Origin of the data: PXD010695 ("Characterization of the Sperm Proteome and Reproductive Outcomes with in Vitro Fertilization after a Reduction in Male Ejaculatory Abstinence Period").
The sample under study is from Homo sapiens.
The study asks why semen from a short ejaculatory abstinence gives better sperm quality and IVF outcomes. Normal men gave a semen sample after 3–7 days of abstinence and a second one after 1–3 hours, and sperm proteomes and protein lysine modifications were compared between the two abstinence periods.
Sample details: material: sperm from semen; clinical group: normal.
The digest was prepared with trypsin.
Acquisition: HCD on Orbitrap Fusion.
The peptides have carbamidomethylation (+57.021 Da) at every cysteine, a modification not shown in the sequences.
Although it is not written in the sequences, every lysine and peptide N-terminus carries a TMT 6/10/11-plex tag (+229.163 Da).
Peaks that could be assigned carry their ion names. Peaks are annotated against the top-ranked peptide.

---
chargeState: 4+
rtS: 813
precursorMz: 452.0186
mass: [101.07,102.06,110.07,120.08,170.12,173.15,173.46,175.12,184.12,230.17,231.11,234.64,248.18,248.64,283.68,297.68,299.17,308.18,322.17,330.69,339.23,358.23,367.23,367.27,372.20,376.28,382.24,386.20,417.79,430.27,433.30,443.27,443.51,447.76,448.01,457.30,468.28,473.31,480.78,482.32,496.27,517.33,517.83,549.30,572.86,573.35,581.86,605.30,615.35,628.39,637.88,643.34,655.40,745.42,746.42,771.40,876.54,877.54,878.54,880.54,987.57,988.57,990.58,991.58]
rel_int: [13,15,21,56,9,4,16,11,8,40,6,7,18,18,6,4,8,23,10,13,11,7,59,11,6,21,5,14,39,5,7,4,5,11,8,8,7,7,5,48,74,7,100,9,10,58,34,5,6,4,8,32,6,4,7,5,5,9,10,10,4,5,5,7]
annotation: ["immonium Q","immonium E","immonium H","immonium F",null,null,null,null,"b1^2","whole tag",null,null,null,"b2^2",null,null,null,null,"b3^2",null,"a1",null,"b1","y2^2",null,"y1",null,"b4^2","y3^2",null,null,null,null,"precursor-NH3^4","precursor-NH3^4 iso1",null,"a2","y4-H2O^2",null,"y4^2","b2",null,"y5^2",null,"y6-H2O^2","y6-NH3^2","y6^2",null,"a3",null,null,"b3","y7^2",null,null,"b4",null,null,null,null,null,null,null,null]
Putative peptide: HEFQAETKK (very high, 99%)
Elemental formula: C73[13C]12H136N17[15N]3O22; Calculated monoisotopic mass: 1804.0452 Da; Mass error: +0.1 ppm; Intensity explained: 73%; Bond coverage: 8 of 8; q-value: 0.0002; Species: Homo sapiens